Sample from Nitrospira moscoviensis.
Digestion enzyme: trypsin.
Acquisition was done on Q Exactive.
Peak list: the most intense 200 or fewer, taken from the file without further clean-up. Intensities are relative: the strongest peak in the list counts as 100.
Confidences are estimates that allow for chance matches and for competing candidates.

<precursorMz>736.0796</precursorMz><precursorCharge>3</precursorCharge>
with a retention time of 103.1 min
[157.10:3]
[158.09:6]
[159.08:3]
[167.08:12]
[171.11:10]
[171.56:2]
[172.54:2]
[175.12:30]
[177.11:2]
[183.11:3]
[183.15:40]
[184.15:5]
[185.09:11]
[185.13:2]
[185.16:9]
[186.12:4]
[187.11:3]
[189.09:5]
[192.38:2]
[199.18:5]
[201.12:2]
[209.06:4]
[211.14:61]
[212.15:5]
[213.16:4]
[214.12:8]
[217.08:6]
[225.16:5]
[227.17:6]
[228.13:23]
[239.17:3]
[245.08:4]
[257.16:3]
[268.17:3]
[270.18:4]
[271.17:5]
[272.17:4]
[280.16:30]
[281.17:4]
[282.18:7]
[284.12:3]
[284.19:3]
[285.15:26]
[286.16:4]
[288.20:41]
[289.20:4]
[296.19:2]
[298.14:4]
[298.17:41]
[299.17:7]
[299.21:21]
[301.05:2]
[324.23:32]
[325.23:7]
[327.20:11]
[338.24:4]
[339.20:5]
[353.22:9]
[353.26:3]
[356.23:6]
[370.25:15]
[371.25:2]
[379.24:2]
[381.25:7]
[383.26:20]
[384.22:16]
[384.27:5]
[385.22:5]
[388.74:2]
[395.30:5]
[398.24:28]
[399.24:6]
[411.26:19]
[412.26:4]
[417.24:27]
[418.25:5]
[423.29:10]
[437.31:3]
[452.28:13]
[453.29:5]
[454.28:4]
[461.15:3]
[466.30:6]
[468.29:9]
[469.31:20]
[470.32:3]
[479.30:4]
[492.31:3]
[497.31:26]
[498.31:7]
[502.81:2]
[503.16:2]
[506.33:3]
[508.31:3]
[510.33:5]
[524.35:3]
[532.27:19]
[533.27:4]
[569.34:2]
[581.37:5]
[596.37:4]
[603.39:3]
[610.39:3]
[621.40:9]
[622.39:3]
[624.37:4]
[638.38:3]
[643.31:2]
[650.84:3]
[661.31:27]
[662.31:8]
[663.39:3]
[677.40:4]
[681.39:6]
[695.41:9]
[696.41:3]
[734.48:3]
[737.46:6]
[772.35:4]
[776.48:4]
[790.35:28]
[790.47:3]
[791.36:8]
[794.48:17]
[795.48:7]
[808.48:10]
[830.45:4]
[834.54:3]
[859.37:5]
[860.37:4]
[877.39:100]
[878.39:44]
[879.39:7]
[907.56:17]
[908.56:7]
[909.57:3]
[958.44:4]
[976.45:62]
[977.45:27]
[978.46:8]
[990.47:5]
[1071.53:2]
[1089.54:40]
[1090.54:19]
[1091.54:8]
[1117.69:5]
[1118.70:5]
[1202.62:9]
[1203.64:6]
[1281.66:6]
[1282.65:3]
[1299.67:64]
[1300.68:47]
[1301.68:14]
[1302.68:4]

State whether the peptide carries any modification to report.
The answer is no.

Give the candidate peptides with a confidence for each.
LGGVAVPSLIPLLVSEEDEIR
Reliability: 0.99
Competing matches: none

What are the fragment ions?
ion	m/z
y1	175.12
y2	288.20
y3	417.24
y4	532.27
y5	661.31
y6	790.35
y7	877.39
y8	976.45
y9	1089.54
y10	1202.62
y11	1299.67
b2	171.11
b3	228.13
b4	327.20
b5	398.24
b6	497.31
b8	681.39
b9	794.48
b10	907.56
b12	1117.69
y1-NH3	158.09
y2-NH3	271.17
y5-H2O	643.31
y6-H2O	772.35
y7-H2O	859.37
y8-H2O	958.44
y9-H2O	1071.53
y11-H2O	1281.66
b6-H2O	479.30
a4	299.21
a5	370.25
a6	469.31
int. GV	157.10
int. PS-H2O	167.08
int. SL-H2O	183.11
int. IP-CO	183.15
int. PS	185.09
int. LV-CO	185.16
int. VS	187.11
int. SE-CO	189.09
int. LI-CO	199.18
int. SL	201.12
int. IP	211.14
int. LV	213.16
int. GGV	214.12
int. SE	217.08
int. LI	227.17
int. ED	245.08
int. AVP	268.17
int. VAV	270.18
int. PSL-H2O	280.16
int. GGVA	285.15
int. PSL	298.17
int. LIP	324.23
int. PSLI	411.26
int. PLLV	423.29
int. LIPL	437.31
int. SEED	461.15
int. EEDE	503.16
int. PSLIP	508.31
int. PLLVS	510.33
int. PSLIPL	621.40
int. IP-CO isotope	184.15
int. IP isotope	212.15
int. PSL-H2O isotope	281.17
int. GGVA isotope	286.16
y2 isotope	289.20
int. LIP isotope	325.23
a5 isotope	371.25
b5 isotope	399.24
int. PSLI isotope	412.26
y3 isotope	418.25
a6 isotope	470.32
b6 isotope	498.31
y4 isotope	533.27
y5 isotope	662.31
y6 isotope	791.36
b9 isotope	795.48
y7-H2O isotope	860.37
y7 isotope	878.39
y7 2nd isotope	879.39
b10 isotope	908.56
b10 2nd isotope	909.57
y8 isotope	977.45
y8 2nd isotope	978.46
y9 isotope	1090.54
y9 2nd isotope	1091.54
b12 isotope	1118.70
y11-H2O isotope	1282.65
y11 isotope	1300.68
y11 2nd isotope	1301.68
y11 3rd isotope	1302.68